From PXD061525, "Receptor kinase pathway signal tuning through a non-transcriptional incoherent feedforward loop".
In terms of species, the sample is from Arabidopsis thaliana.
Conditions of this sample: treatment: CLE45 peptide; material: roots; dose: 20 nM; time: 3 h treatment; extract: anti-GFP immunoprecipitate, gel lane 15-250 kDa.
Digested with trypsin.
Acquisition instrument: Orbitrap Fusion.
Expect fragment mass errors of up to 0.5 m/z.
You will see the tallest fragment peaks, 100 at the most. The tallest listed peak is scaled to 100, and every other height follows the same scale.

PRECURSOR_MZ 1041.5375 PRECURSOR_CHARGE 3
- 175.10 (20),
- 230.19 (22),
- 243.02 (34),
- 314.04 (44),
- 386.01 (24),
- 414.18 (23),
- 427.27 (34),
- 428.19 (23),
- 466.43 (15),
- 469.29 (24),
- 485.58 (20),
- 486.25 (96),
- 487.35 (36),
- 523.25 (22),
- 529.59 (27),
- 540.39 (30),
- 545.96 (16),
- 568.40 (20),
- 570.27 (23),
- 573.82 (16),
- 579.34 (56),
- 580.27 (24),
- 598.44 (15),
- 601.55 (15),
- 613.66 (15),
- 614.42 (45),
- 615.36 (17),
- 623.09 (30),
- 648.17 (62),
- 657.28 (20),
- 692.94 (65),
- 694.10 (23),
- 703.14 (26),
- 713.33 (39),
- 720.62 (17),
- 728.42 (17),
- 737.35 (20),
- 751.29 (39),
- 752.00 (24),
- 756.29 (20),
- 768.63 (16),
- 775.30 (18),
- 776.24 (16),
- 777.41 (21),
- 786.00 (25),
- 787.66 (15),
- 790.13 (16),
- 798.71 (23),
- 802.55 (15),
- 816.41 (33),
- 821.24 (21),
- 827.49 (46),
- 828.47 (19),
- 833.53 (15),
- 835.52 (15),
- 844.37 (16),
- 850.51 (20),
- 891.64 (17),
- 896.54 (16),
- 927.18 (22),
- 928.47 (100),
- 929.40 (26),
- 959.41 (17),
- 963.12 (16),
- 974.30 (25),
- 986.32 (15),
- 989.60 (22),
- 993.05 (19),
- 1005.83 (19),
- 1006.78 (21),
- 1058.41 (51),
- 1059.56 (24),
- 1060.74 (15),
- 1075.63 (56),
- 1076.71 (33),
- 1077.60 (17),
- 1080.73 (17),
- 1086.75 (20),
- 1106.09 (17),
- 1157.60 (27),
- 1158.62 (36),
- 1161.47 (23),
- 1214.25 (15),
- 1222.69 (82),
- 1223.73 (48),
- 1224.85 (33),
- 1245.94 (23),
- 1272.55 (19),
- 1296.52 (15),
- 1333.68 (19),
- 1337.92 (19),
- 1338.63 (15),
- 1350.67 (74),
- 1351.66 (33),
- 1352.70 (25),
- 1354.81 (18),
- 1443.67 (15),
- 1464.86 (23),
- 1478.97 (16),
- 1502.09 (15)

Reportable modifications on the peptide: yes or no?
Yes. Present: oxidation on M7.

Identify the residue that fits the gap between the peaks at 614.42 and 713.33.
The residue mass of valine (V) is 99.07, which matches the gap of 98.91.

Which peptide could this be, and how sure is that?
NQALLQM(ox)QDVSSAVSALQFFTNVQPTIR
Reliability: 99%

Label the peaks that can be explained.
175.10 → y1
486.25 → y4
614.42 → y5
713.33 → y6
827.49 → y7
928.47 → y8
1075.63 → y9
1222.69 → y10
1350.67 → y11
896.54 → y16 2+
243.02 → b2
314.04 → b3
427.27 → b4
540.39 → b5
1058.41 → b9
1157.60 → b10
751.29 → b14 2+
469.29 → y4-NH3
1333.68 → y11-NH3
523.25 → b5-NH3
786.00 → b15-H2O 2+
487.35 → y4 isotope
615.36 → y5 isotope
828.47 → y7 isotope
929.40 → y8 isotope
1059.56 → b9 isotope
1076.71 → y9 isotope
1223.73 → y10 isotope
1351.66 → y11 isotope